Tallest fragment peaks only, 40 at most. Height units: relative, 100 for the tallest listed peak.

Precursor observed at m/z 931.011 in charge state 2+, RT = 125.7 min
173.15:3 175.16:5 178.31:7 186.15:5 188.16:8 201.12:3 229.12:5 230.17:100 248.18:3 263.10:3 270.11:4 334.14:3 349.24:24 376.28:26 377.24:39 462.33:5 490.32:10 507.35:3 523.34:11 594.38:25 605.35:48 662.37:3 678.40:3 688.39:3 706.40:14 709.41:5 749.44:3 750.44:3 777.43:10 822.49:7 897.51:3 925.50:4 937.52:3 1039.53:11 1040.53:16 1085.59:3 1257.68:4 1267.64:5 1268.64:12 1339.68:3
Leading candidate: (tmt)-FLDTAFDLDAFK(tmt)
How sure: 0.99
Mods: a TMT 6/10/11-plex tag on the N-terminus and a TMT 6/10/11-plex tag on K12
Monoisotopic mass: 1860.0075 Da
Matched intensity: 80%
Cleavages seen: 11 of 11
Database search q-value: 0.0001
Observed mass: 1860.007 Da
Annotated peaks: 376.28: y1, 523.34: y2, 594.38: y3, 709.41: y4, 822.49: y5, 937.52: y6, 377.24: b1, 490.32: b2, 605.35: b3, 706.40: b4, 777.43: b5, 1039.53: b7, 1267.64: b9, 688.39: b4-H2O, 349.24: a1, 462.33: a2, 678.40: a4, 749.44: a5, 201.12: int(LD-CO), 229.12: int(LD), 263.10: int(FD), 334.14: int(AFD), 230.17: whole tag

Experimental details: The analysed material came from Mus musculus. Conditions of this sample: material: jejunal tissue. Digestion protease: trypsin. Data were collected with HCD fragmentation on Orbitrap Fusion Lumos.